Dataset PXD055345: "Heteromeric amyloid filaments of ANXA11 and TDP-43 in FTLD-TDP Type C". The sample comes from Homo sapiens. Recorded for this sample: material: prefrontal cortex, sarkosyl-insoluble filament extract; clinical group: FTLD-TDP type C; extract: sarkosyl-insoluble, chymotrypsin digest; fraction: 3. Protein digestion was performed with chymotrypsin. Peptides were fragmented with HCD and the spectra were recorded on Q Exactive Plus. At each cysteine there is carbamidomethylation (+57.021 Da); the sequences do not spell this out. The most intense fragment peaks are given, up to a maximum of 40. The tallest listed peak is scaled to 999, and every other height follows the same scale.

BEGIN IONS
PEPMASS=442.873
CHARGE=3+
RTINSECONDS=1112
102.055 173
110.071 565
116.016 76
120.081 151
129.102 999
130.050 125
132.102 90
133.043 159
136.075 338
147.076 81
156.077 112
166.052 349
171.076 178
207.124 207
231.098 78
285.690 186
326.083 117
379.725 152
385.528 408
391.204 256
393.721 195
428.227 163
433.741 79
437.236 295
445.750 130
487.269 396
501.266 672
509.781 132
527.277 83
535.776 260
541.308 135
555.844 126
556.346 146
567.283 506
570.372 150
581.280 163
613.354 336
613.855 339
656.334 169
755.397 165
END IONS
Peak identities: y1 +M[+15.9949] (166.052), y2 +C (326.083), b6++ (393.721), b7++ +S (437.236), b8++ +Q (501.266), b9++ +C (581.280), y1-CH4SO (102.055), b7-H2O++ (428.227), imm C(cam) (133.043), imm Y (136.075)
Possible identities:
1. RYRNPVSQCM[+15.9949] | 90%
Calculated monoisotopic mass: 1325.5969 Da
Intensity explained: 28%
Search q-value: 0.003
From protein: TAR DNA-binding protein 43 (TARDBP, Q13148)
Measured neutral mass: 1325.597 Da
Order not fixed by the main ion series: R1-V6